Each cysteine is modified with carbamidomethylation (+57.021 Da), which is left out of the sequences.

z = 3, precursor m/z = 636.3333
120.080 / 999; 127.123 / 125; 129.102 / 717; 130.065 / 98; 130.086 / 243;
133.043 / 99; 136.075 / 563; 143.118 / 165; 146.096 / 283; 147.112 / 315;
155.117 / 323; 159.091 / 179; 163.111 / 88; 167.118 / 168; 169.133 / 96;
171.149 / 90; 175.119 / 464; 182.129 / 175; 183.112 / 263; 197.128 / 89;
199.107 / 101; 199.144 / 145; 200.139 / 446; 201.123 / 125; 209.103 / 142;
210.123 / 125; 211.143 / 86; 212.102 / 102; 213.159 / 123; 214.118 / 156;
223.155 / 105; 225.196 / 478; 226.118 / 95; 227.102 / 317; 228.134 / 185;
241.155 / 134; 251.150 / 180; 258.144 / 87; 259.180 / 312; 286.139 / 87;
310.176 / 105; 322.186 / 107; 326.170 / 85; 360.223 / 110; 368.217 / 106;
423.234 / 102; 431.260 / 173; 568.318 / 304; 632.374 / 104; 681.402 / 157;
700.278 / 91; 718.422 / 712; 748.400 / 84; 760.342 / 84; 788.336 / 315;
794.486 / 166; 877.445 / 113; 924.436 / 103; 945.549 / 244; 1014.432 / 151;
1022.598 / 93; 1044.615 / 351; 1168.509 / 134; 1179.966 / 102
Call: [Delta:H(2)C(2)]-KWDTCAPEVILHAVGGK - 0.80; anything else - 0.20
Precursor neutral mass: 1905.978 Da
Explained peaks: a1+ = 127.123; y1-H2O+ = 129.102; y1-NH3+ = 130.086; C(cam) immonium = 133.043; y1+ = 147.112; b1+ = 155.117; W immonium = 159.091; internal-VGG = 214.118; internal-AVG = 228.134; internal-LHA = 322.186; internal-PEV = 326.170; y4+ = 360.223; y5+ = 431.260; y6+ = 568.318; y7+ = 681.402; b5-NH3+ = 700.278; a6+ = 760.342; b6+ = 788.336; y8+ = 794.486; b8+ = 1014.432; y10+ = 1022.598

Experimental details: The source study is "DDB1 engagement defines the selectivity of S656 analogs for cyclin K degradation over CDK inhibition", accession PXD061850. Sample species: Homo sapiens. Sample details: strain: OCI-AML5; material: cells. The digest was prepared with trypsin. Acquired on Q Exactive HF with HCD.